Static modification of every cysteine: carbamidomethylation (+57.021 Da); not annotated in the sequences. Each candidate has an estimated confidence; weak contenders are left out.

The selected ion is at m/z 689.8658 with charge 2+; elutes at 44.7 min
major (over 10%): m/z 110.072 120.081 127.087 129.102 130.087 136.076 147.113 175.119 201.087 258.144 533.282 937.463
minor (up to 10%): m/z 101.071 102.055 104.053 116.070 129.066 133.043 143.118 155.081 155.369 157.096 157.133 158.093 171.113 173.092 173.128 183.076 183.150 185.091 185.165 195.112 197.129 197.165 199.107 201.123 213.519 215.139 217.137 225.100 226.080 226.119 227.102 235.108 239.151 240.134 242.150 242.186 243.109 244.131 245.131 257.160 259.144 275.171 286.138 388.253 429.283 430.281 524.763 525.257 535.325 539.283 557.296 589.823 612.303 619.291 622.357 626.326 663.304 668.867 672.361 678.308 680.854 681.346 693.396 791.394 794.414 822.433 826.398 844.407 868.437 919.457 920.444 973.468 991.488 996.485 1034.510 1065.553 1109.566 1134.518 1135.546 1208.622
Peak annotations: Q immonium = 101.071, a1 = 102.055, F immonium = 120.081, y1-H2O = 129.102, y1-NH3 = 130.087, y1 = 147.113, a2 = 173.092, b2-H2O = 183.076, b2 = 201.087, y2-H2O = 257.160, y2-NH3 = 258.144, y2 = 275.171, y3 = 388.253, y9-NH3^2 = 524.763, y9^2 = 533.282, y4 = 535.325, b5-H2O = 539.283, b5 = 557.296, y10^2 = 589.823, y5 = 622.357, precursor-H2O^2 = 680.854, precursor-NH3^2 = 681.346, y6 = 693.396, y7 = 822.433, b8-H2O = 826.398, b8 = 844.407, y8-H2O = 919.457, y8-NH3 = 920.444, y8 = 937.463, b9-H2O = 973.468, b9 = 991.488, y9 = 1065.553
Interpretation: EALKDEASFLQK
Estimated confidence: 0.99
Error: +2.2 ppm
Explained intensity: 57%
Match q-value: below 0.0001
Source protein: dynamin GTPase (DPMN_129949, A0A9D4H239)
Order not fixed by the main ion series: E1-A2

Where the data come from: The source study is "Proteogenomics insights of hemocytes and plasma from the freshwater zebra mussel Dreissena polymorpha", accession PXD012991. Taxon: Dreissena polymorpha. For digestion, trypsin was used. The instrument was Q Exactive.